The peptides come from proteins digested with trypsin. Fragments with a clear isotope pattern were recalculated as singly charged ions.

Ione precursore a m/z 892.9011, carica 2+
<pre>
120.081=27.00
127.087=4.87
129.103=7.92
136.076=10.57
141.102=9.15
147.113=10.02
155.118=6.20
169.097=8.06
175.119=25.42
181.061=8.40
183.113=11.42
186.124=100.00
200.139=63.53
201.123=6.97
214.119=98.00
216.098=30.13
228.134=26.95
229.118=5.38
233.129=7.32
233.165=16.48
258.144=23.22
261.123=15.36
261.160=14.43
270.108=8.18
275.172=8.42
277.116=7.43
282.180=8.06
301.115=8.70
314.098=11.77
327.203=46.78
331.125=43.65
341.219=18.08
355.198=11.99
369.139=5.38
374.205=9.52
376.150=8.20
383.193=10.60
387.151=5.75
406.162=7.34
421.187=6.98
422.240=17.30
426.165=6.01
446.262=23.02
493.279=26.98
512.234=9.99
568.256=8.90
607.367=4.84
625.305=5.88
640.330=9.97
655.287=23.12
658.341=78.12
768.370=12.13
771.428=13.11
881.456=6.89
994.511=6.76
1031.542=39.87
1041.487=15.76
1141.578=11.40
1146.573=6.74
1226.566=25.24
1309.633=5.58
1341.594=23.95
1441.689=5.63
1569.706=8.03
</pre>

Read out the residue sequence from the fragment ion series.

In neutral form, the 2+ precursor at m/z 892.9011 has a mass of 1783.788 Da.

Beginning at water plus a proton (19.018), read the y ions from the C-terminus:
y1 175.119: +156.101 = R
y3 421.187: +246.068 = tentatively D + M, order unknown
y4 568.256: +147.069 = F
y5 655.287: +87.031 = S
y6 768.370: +113.083 = L/I
y7 881.456: +113.086 = L/I
y8 1041.487: +160.031 = C(+57.02)
y10 1226.566: +185.079 = tentatively A + N, or G + Q, order unknown
y11 1341.594: +115.028 = D
y13 1569.706: +228.112 = tentatively D + L/I, or E + V, or M + P, order unknown
Gap from the last y ion to MH+: 215.09 = tentatively N + T, or Q + S, order unknown

b ions, from the N-terminus, starting at a proton (1.007):
b2 216.098: +215.091 = tentatively N + T, or Q + S, order unknown
b3 331.125: +115.027 = D

Given the precursor mass, the b ion at 331.125 and the y ion at 1341.594 break bonds that are 113.08 apart: L/I

Together the steps give {215.091}DLD{185.079}C(cam)LLSF{246.068}R, with each open stretch written as its mass. Leu and Ile weigh the same, so both are written L.

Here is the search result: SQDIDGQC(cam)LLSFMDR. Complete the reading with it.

The gap of 215.091 is SQ, calculated 215.091.
The gap of 185.079 is GQ, calculated 185.080.
The gap of 246.068 is MD, calculated 246.067.
Total: 1783.787 Da calculated, 1783.788 Da from the precursor.

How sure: almost certain, 99%
Assignments:
| m/z | ion |
|---|---|
| 120.08 | Imm-F |
| 175.12 | y1+ |
| 216.10 | b2+ |
| 301.12 | internal DGQ |
| 314.10 | b3-NH3+ |
| 331.13 | b3+ |
| 421.19 | y3+ |
| 568.26 | y4+ |
| 655.29 | y5+ |
| 768.37 | y6+ |
| 881.46 | y7+ |
| 1041.49 | y8+ |
| 1226.57 | y10+ |
| 1341.59 | y11+ |
| 1569.71 | y13+ |